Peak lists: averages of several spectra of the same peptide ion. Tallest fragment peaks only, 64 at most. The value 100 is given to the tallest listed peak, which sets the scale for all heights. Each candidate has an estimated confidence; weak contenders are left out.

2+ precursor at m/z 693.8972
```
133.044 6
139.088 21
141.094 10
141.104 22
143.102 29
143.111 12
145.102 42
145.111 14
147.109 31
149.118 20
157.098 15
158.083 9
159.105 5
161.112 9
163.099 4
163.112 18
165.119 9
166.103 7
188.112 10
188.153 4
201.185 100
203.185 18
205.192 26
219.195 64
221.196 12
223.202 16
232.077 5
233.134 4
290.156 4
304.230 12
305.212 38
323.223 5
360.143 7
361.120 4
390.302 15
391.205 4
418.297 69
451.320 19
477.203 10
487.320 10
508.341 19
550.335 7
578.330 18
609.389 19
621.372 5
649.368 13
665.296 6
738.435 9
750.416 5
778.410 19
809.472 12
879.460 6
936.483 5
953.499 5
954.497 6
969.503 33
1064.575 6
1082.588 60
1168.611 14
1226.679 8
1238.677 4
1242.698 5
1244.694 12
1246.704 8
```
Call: [iTRAQ8plex]-IC[Carbamidomethyl]AETGK[iTRAQ8plex]
P(correct): 0.99
Modified residues: an iTRAQ 8-plex tag on the N-terminus, carbamidomethylation on C2 and an iTRAQ 8-plex tag on K7; Molecular formula: C45[13C]14H103N15[15N]2O18S; Theoretical neutral mass: 1385.7798 Da; Intensity explained: 31%; Backbone bonds with an ion: 6 of 6; Source protein: Aspartate ammonia-lyase (aspA, P0AC38); Location: 430-436; Order taken from the database: none
Assigned peaks: b1 (418.297) | whole tag (305.212) | y6 (969.503) | y1 (451.320) | y3 (609.389) | b4 (778.410) | y2 (508.341) | b2 (578.330) | a1 (390.302) | b3 (649.368) | y5 (809.472) | y4 (738.435) | a2 (550.335) | b5 (879.460) | imm. C(cam) (133.044) | b6 (936.483) | a3 (621.372) | a4 (750.416) | internal C[Carbamidomethyl]AE (361.120)

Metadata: organism=Escherichia coli. Fragmentation was carried out by HCD.